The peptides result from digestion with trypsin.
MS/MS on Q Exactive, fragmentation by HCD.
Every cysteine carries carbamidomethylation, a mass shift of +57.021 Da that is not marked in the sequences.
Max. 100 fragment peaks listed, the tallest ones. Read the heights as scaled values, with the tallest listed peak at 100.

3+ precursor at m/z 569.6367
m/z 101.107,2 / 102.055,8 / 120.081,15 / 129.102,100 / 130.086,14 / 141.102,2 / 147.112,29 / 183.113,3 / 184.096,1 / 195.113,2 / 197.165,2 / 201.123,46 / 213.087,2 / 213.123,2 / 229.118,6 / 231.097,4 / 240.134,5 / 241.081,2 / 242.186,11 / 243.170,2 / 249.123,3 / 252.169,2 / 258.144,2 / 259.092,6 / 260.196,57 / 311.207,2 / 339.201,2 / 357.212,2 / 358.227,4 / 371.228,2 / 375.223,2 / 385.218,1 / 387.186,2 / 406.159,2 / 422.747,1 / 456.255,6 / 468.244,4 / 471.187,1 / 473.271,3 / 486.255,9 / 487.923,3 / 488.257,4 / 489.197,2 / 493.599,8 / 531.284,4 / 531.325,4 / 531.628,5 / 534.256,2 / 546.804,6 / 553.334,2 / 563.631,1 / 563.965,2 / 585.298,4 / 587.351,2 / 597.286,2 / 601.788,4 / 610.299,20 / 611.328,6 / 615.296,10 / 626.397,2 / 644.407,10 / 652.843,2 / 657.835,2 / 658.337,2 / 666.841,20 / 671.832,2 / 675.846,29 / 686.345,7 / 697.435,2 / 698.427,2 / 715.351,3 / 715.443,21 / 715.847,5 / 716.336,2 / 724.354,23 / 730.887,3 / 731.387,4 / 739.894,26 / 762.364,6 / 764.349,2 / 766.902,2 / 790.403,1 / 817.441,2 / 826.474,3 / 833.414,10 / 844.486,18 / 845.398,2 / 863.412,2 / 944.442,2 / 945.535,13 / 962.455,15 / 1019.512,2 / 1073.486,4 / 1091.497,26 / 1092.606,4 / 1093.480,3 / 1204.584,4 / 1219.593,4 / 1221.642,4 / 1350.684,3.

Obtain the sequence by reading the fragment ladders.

The precursor sits at m/z 569.6367 with charge 3+, so the neutral mass is 1705.888 Da.

y series | from C-terminus | start H2O + H+ (19.018):
y1 147.112: +128.094 = K
y2 260.196: +113.084 = L/I
y3 375.223: +115.027 = D
y4 531.325: +156.102 = R
y5 644.407: +113.082 = L/I
y6 715.443: +71.036 = A
y7 844.486: +129.043 = E
y8 945.535: +101.049 = T
y9 1092.606: +147.071 = F
y10 1221.642: +129.036 = E
y11 1350.684: +129.042 = E
Last y ion to whole peptide (MH+): 356.21 = a gap of unknown composition

b-ion ladder, read starting at the N-terminus, from a single proton (1.007):
b2 229.118: +228.111 = maybe D + L/I, or E + V, or M + P; order not shown
b3 357.212: +128.094 = K
b4 486.255: +129.043 = E
b5 615.296: +129.041 = E
b6 762.364: +147.068 = F
b7 863.412: +101.048 = T

These steps get as far as [gap 228.111]KEEFTEALRDLK, leaving the gaps open. Mass does not tell L from I, so L stands for either.

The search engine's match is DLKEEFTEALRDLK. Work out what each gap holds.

- DL: calculated 228.111, observed 228.111
Peptide mass: 1705.889 Da (calculated).

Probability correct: 0.99
Matched peaks: [(101.11, "immonium K"), (102.06, "immonium E"), (120.08, "immonium F"), (129.10, "y1-H2O"), (130.09, "y1-NH3"), (147.11, "y1"), (201.12, "a2"), (213.09, "int TE-H2O"), (229.12, "b2"), (231.10, "int TE"), (240.13, "int KE-H2O"), (241.08, "int EE-H2O"), (242.19, "y2-H2O"), (243.17, "y2-NH3"), (249.12, "int FT"), (258.14, "int KE"), (259.09, "int EE"), (260.20, "y2"), (339.20, "b3-H2O"), (357.21, "b3"), (358.23, "y6 2+"), (371.23, "int LKE"), (375.22, "y3"), (385.22, "int LRD"), (387.19, "int KEE"), (406.16, "int EEF"), (422.75, "y7 2+"), (456.26, "int ALRD"), (468.24, "b4-H2O"), (473.27, "y8 2+"), (486.26, "b4"), (493.60, "y12 3+"), (531.33, "y4"), (534.26, "int KEEF"), (546.80, "y9 2+"), (563.63, "precursor-H2O 3+"), (563.97, "precursor-NH3 3+"), (597.29, "b5-H2O"), (611.33, "y10 2+"), (615.30, "b5"), (626.40, "y5-H2O"), (644.41, "y5"), (657.84, "b11-H2O 2+"), (658.34, "b11-H2O 2+ M+1"), (666.84, "b11 2+"), (675.85, "y11 2+"), (697.44, "y6-H2O"), (715.35, "b12-H2O 2+"), (715.44, "y6"), (715.85, "b12-NH3 2+"), (724.35, "b12 2+"), (730.89, "y12-H2O 2+"), (731.39, "y12-NH3 2+"), (739.89, "y12 2+"), (762.36, "b6"), (826.47, "y7-H2O"), (844.49, "y7"), (845.40, "b7-H2O"), (863.41, "b7"), (945.54, "y8"), (1092.61, "y9"), (1221.64, "y10"), (1350.68, "y11")]